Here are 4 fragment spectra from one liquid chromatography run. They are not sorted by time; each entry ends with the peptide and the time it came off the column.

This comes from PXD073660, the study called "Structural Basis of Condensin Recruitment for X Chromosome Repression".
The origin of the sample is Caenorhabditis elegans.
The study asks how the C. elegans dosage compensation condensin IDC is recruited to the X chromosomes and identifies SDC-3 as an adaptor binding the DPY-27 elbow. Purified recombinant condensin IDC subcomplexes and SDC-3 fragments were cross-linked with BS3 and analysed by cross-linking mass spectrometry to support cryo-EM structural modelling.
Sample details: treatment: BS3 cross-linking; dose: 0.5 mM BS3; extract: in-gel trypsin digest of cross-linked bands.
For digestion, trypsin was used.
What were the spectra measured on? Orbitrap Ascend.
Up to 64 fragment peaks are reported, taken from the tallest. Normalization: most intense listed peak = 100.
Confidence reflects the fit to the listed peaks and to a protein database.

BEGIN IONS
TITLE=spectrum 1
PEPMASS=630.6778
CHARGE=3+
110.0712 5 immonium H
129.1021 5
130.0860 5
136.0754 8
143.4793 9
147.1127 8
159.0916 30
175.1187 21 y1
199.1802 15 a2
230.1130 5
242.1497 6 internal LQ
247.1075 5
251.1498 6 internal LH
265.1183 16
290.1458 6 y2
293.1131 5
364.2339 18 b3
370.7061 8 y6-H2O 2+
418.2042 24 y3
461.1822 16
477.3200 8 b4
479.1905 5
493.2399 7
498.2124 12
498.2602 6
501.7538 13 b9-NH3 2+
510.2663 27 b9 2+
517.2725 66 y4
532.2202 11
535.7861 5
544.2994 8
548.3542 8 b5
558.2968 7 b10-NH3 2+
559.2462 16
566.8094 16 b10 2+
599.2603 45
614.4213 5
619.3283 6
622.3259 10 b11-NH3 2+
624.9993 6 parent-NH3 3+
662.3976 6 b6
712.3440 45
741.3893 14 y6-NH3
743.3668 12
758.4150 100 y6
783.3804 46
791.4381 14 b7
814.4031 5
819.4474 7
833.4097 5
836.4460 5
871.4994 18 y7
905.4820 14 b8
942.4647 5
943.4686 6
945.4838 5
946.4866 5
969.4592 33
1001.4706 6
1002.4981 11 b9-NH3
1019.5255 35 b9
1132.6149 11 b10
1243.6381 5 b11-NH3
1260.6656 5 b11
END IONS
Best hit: LLHIANENNLQIVQDR
Assignment confidence: 99%
Also possible: none close
RT (min): 45.2

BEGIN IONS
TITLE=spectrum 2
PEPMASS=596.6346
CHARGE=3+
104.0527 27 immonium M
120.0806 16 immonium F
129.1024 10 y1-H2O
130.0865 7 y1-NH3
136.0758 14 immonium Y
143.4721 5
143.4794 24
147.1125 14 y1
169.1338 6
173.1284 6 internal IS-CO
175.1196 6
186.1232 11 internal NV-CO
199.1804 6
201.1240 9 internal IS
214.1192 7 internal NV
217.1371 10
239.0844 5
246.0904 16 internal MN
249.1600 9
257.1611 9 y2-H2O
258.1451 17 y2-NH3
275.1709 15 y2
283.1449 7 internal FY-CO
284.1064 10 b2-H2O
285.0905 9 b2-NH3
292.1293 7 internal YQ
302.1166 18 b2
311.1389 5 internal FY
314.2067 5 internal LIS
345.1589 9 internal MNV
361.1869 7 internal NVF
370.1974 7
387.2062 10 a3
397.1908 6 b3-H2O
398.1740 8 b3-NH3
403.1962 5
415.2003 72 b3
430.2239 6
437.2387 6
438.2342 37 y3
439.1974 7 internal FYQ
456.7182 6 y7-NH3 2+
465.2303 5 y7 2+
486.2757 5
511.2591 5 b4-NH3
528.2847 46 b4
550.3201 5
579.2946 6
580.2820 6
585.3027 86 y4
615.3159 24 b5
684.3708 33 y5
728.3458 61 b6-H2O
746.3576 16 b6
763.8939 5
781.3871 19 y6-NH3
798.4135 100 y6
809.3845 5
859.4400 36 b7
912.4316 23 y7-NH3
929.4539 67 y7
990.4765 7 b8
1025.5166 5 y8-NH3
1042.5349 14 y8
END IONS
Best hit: [+26.0157]-QM[+15.9949]LISMLMNVFYQK
Assignment confidence: 90%
Also possible: none close
RT (min): 69.4

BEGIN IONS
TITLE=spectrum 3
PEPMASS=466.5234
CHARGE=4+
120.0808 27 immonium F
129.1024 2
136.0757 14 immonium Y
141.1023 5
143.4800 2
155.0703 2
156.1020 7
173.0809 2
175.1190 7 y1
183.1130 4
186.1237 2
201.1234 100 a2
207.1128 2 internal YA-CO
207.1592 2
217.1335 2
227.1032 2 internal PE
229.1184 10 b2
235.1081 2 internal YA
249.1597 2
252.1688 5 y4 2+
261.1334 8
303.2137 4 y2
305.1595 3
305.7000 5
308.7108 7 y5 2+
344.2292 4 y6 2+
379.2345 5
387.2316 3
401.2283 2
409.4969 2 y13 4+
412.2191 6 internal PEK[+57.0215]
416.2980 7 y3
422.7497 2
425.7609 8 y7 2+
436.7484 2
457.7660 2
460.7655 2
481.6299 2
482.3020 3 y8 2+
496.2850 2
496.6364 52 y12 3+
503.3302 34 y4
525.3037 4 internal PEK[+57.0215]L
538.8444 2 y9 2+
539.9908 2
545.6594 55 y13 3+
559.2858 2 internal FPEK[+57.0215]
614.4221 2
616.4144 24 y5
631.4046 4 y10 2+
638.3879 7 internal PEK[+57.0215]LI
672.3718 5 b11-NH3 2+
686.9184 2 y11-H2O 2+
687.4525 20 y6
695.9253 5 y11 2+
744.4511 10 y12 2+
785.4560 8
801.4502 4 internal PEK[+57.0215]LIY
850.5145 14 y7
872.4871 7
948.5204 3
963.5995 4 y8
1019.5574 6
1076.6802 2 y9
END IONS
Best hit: DIFPEK[+57.0215]LIYALSIKR
Assignment confidence: 85%
Also possible: another sequence or form 15%
RT (min): 61.8

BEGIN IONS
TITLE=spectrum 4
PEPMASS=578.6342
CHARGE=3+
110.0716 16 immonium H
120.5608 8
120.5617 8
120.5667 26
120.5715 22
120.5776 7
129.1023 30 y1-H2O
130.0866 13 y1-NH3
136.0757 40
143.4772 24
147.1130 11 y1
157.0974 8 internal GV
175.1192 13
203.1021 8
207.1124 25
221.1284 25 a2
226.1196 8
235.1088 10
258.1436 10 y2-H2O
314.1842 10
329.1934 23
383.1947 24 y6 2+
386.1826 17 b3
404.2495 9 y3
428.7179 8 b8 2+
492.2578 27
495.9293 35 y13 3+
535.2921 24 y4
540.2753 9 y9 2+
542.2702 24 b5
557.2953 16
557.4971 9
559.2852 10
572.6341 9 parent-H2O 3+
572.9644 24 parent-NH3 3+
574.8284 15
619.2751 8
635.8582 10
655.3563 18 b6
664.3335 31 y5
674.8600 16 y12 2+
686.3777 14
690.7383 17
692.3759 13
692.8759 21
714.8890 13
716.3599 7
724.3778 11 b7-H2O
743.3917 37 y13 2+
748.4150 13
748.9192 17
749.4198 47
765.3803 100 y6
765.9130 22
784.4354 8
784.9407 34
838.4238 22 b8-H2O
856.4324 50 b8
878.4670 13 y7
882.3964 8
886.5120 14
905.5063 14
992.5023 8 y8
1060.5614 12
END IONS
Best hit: TFHGVISNITEMKEK
Assignment confidence: 99%
Also possible: none close
RT (min): 40.0